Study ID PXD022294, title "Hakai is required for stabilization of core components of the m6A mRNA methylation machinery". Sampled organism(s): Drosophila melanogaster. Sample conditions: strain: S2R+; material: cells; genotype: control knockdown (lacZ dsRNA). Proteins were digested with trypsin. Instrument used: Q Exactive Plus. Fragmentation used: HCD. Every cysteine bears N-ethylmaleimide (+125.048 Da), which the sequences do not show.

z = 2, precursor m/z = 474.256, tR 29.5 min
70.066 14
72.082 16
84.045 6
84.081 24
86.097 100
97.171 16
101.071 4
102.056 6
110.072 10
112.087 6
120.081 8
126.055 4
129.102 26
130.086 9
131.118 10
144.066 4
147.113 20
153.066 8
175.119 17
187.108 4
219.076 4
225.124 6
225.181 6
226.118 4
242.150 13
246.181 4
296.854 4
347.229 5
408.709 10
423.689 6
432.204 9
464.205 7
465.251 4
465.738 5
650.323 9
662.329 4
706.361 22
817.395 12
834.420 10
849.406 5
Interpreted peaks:
m/z 147.113: y1 +K
m/z 246.181: y2 +V
m/z 347.229: y3 +T
m/z 706.361: y6 +ETE
m/z 834.420: y7 +Q
m/z 242.150: b2 +IQ
m/z 129.102: y1-H2O
m/z 130.086: y1-NH3
m/z 817.395: y7-NH3
m/z 408.709: y7-H2O++
m/z 225.124: b2-NH3
m/z 465.251: precursor-H2O++
m/z 465.738: precursor-NH3++
m/z 72.082: imm V
m/z 84.045: imm E-H2O
m/z 84.081: imm K-NH3
m/z 86.097: imm L/I
m/z 101.071: imm Q
m/z 102.056: imm E
Best candidate: IQETETVK
Confidence: firm
Mods: none | Calculated monoisotopic mass: 946.4971 Da | Share of listed intensity explained: 66% | Bond coverage: 5 of 7 | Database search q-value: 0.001 | Protein match: Mushroom body defect protein (mud, Q1KN24) | Protein's organism: Drosophila melanogaster | Neutral mass: 946.497 Da | Order not shown by the fragments: E3-E5